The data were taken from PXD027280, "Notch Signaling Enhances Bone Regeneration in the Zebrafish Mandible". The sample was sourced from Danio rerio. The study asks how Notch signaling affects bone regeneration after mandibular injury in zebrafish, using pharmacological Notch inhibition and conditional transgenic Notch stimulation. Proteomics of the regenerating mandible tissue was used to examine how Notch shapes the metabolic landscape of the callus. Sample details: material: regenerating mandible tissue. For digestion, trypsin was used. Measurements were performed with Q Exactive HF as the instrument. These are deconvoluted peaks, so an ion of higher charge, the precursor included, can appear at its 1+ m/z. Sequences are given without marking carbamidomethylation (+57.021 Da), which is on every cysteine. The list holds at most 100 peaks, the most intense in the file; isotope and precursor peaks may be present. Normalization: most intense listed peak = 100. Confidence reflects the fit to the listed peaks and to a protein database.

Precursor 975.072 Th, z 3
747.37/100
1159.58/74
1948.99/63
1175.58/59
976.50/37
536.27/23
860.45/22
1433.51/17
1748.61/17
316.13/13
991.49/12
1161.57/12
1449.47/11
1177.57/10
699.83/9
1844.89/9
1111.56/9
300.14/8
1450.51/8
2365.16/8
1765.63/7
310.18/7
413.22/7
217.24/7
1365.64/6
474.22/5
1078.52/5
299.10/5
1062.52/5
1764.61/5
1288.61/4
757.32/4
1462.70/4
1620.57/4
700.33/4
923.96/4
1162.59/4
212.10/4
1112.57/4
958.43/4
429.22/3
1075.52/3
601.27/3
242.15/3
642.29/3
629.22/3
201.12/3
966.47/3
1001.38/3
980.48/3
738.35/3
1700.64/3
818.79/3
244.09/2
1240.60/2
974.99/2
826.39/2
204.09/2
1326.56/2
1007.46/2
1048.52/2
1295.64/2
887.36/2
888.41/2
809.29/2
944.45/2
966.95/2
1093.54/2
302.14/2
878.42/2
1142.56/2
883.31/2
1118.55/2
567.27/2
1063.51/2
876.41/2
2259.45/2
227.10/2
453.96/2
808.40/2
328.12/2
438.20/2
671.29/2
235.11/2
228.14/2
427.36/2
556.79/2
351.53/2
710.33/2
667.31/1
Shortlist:
1) KPDDWDEDM(+15.99)DGEWEPAMIPNPEYK [0.75]
2) KPDDWDEDMDGEW(+15.99)EPAMIPNPEYK [0.20]
Protein: Calreticulin (calr3a, Q6PE26)
Protein positions: 249-272
Assigned peaks (best match): 300.14 internal PAM; 310.18 y2; 328.12 internal PDD; 438.20 b4-H2O; 536.27 y4; 629.22 internal PDDWD; 642.29 b5; 747.37 y6; 757.32 b6; 809.29 b13-H2O++; 860.45 y7; 888.41 y15++; 991.49 y8; 1001.38 b8; 1062.52 y9; 1142.56 y10-NH3; 1159.58 y10; 1288.61 y11; 1700.64 b14-CH4SO; 1764.61 b14